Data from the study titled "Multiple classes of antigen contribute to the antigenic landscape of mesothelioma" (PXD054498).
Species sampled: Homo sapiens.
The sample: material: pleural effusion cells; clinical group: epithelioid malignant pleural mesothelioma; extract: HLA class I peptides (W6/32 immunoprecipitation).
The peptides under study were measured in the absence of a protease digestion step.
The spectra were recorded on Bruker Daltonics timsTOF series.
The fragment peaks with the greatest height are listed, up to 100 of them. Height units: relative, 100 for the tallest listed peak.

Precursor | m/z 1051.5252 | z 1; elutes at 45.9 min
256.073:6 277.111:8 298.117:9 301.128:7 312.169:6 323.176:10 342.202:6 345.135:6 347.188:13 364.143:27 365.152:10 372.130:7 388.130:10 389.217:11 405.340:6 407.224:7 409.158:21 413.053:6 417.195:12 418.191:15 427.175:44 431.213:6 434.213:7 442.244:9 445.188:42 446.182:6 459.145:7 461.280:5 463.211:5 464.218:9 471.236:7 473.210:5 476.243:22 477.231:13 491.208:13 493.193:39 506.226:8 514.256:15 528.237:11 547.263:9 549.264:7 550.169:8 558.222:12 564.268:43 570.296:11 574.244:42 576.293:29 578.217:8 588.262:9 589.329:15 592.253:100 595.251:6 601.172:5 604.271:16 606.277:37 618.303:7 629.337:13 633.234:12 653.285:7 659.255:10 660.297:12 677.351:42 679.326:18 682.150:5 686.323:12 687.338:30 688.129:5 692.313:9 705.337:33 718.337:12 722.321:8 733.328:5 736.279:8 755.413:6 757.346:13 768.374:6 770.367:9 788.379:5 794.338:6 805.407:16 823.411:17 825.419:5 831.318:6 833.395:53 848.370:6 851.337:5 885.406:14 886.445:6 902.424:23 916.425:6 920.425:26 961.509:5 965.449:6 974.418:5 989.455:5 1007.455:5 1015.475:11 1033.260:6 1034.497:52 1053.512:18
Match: EVSEFIQSL - 99%
Calculated mass: 1050.5233 Da
Bond coverage: 6 of 8
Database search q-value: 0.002
Protein match: Lethal(3)malignant brain tumor-like protein 3 (L3MBTL3, Q96JM7)
Protein's organism: Homo sapiens
Stretches of unproven order: E1-V2, S3-E4
Interpreted peaks:
347.188	y3
364.143	SEF internal
365.152	SEF internal M+1
389.217	FIQ internal
417.195	a4
427.175	b4-H2O
445.188	b4
463.211	VSEF internal
476.243	FIQS internal
477.231	SEFI internal
564.268	a5
574.244	b5-H2O
589.329	y5-H2O
592.253	b5
677.351	a6
705.337	b6
805.407	y7-H2O
823.411	y7
833.395	b7
920.425	b8
1034.497	precursor-NH3